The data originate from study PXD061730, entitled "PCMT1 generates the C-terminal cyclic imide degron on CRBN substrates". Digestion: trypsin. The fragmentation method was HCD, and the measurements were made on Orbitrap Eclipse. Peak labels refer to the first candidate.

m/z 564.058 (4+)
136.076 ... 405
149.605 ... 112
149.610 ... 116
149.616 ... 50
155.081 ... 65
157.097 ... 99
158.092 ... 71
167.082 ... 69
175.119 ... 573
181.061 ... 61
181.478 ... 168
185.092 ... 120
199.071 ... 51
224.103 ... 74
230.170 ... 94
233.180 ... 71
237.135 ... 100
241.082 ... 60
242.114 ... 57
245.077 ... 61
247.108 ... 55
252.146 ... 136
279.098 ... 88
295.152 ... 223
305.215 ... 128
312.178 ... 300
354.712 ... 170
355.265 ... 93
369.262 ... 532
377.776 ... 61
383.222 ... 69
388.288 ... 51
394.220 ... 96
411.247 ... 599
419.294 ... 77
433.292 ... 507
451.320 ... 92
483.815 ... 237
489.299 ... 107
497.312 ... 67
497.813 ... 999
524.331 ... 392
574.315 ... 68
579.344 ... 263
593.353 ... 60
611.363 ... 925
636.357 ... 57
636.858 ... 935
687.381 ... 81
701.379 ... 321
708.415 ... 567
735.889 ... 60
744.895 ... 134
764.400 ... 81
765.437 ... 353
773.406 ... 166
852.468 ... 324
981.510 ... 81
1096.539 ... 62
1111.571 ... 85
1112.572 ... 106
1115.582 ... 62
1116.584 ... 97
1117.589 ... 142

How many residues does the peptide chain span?
Length: 14 residues.

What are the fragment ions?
{"Imm-Y": 136.076, "internal GP": 155.081, "internal PS-CO": 157.097, "y1-NH3": 158.092, "internal PS-H2O": 167.082, "y1": 175.119, "internal PS": 185.092, "internal SGP-H2O": 224.103, "internal VH": 237.135, "internal SGP": 242.114, "internal DE": 245.077, "internal YD": 279.098, "y2-NH3": 295.152, "intact tag": 305.215, "y2": 312.178, "y6++": 354.712, "b1++": 369.262, "y7++": 383.222, "y3-NH3": 394.220, "y3": 411.247, "b2++": 433.292, "b3-NH3++": 489.299, "b3++": 497.813, "y4": 524.331, "b4++": 579.344, "y5-H2O": 593.353, "y5": 611.363, "b5++": 636.858, "b6++": 701.379, "y6": 708.415, "b7-H2O++": 735.889, "b7++": 744.895, "b8-H2O++": 764.400, "y7": 765.437, "b8++": 773.406, "y8": 852.468, "y9": 981.510, "y10": 1096.539}

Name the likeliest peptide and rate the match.
(tmtpro)-K(tmtpro)QEYDESGPSIVHR, 0.99

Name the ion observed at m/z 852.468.
m/z 852.468, ion y8, the last 8 residues (SGPSIVHR), charge 1+.

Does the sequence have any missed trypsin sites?
1 in total, after K1.

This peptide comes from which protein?
Actin, cytoplasmic 2 (ACTG1, P63261, Homo sapiens), residues 359 to 372; it is shared, with other genes numbering 8.